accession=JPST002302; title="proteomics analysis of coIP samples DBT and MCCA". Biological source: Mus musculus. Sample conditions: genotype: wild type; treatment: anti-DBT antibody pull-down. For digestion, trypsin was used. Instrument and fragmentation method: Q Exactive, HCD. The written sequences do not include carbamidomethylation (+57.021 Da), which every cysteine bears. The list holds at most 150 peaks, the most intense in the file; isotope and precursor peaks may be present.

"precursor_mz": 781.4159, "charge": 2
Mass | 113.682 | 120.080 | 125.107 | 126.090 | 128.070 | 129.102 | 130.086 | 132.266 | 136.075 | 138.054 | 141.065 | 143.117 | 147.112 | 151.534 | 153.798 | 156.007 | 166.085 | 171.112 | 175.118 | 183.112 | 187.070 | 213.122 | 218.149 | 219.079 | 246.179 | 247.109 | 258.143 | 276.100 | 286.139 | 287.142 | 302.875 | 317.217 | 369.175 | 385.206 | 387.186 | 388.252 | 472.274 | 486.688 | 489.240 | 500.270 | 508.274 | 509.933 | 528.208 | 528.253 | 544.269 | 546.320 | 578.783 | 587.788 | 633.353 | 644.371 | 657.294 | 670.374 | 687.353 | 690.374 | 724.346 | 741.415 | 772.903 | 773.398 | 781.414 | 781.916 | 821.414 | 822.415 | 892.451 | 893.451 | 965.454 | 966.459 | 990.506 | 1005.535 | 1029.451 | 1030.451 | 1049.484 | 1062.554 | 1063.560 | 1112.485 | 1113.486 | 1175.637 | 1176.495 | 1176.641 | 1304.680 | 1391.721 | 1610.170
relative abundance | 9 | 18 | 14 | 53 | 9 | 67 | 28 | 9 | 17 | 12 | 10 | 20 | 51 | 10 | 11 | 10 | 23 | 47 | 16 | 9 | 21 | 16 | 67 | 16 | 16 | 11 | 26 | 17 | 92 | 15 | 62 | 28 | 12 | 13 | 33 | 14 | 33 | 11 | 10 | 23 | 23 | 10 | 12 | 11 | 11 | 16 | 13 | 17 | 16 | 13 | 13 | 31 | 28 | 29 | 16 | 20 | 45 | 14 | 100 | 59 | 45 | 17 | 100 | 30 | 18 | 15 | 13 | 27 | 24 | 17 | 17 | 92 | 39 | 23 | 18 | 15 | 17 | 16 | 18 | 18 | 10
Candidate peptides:
- [Acetyl]-KSEIGIAMGSGTAVAK | 0.65
- K[Acetyl]SEIGIAMGSGTAVAK | 0.30
Protein: Sarcoplasmic/endoplasmic reticulum calcium ATPase 2 (Atp2a2, O55143) | Taxon: Mus musculus | Precursor neutral mass: 1560.817 Da
Annotation under the best match: 892.451 y10, 781.414 precursor²⁺, 1062.554 y12, 129.102 y1-H2O, 218.149 y2, 781.916 precursor²⁺ iso1, 147.112 y1, 171.112 b1, 821.414 y9, 772.903 precursor-NH3²⁺, 1063.560 y12 iso1, 387.186 b3, 472.274 y5-NH3, 670.374 b6, 893.451 y10 iso1, 690.374 y8, 687.353 y15-H2O²⁺, 317.217 y3, 130.086 y1-NH3, 1005.535 y11, 258.143 b2, 500.270 b4, 143.117 a1, 741.415 b7, 1391.721 y15, 1304.680 y14, 587.788 b12²⁺, 822.415 y9 iso1, 276.100 internal-MGS, 546.320 y6, 1176.641 y13 iso1, 633.353 y7, 1175.637 y13, 388.252 y4, 773.398 precursor-NH3²⁺ iso1, 578.783 b12-H2O²⁺, 369.175 b3-H2O